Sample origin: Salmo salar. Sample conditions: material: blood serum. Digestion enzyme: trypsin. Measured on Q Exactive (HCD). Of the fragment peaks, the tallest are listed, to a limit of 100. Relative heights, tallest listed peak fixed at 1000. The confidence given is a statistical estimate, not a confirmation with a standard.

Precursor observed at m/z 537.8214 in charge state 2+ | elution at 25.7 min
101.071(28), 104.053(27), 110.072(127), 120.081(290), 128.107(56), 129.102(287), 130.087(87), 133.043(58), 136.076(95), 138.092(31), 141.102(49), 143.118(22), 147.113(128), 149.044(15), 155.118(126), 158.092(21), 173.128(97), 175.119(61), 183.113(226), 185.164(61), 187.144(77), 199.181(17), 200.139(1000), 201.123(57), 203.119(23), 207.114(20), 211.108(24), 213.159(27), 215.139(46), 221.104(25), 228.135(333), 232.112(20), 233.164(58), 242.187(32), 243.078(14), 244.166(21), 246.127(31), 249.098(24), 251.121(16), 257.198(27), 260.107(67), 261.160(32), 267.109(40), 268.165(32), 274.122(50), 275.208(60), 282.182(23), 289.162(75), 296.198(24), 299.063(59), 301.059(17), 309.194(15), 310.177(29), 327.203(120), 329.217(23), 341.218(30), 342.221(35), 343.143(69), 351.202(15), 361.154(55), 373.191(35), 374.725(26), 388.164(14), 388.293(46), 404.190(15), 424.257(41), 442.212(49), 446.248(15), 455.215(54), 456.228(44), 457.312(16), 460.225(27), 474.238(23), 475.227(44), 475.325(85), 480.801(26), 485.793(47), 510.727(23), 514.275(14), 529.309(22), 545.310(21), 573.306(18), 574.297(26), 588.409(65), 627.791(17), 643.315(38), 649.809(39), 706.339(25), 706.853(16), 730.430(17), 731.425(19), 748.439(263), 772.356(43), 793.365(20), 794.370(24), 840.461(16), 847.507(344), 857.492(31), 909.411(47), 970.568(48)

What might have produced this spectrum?
1. NLVC[Carbamidomethyl]LSLKK 0.99

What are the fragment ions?
mz,ion
147.11,y1
275.21,y2
388.29,y3
475.33,y4
588.41,y5
748.44,y6
374.73,y6++
847.51,y7
424.26,y7++
480.80,y8++
228.14,b2
327.20,b3
129.10,y1-H2O
130.09,y1-NH3
257.20,y2-H2O
457.31,y4-H2O
730.43,y6-H2O
211.11,b2-NH3
309.19,b3-H2O
310.18,b3-NH3
200.14,a2
529.31,p-NH3++
185.16,int(LV-CO)
213.16,int(LV)
232.11,int(VC[Carbamidomethyl]-CO)
242.19,int(LK)
246.13,int(C[Carbamidomethyl]L-CO)
260.11,int(VC[Carbamidomethyl])
274.12,int(C[Carbamidomethyl]L)
329.22,int(SLK)
343.14,int(C[Carbamidomethyl]LS-H2O)
361.15,int(C[Carbamidomethyl]LS)
373.19,int(LVC[Carbamidomethyl])
460.23,int(VC[Carbamidomethyl]LS)
474.24,int(C[Carbamidomethyl]LSL)
133.04,immonium C(cam)
Apparently also in the isolation window: VTLFLEHEETTHR (3+, m/z 537.94): y1 175.12, b2 201.12, y4 514.28, y5 643.32, y6 772.36, b7 840.46